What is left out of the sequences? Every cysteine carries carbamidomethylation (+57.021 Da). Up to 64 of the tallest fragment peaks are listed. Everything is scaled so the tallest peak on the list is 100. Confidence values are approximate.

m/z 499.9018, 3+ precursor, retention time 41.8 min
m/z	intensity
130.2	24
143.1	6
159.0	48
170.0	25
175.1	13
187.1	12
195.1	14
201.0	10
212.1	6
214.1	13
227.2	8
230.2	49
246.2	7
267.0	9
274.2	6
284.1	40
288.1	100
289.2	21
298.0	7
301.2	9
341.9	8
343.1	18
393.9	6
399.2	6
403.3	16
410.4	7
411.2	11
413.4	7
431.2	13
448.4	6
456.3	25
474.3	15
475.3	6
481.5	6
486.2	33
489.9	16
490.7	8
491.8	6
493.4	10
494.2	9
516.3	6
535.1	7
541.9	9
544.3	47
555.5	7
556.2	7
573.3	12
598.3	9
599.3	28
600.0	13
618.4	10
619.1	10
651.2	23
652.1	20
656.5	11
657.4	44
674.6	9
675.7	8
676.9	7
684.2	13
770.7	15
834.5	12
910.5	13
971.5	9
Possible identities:
* WNPEHCGTIDIR (0.98)
Mods: only the fixed ones; Error: +0.3 ppm; Matched intensity: 33%; Bond coverage: 8 of 11; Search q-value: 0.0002
Assignments: 159.0 is Imm-W; 175.1 is y1; 284.1 is b2-NH3; 288.1 is y2; 301.2 is b2; 403.3 is y3; 486.2 is y8^2+; 516.3 is y4; 541.9 is y9-H2O^2+; 599.3 is y10^2+ or y5-H2O; 656.5 is y11^2+; 834.5 is y7; 971.5 is y8

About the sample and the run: The biological material was derived from Methylorubrum extorquens PA1. Recorded for this sample: strain: PA1; material: bacterial cells; setting: in planta (Arabidopsis thaliana phyllosphere). Proteins were digested with trypsin. The mass spectrometer used was Orbitrap Fusion, with HCD as the fragmentation method. Fragment tolerance: 0.5 m/z.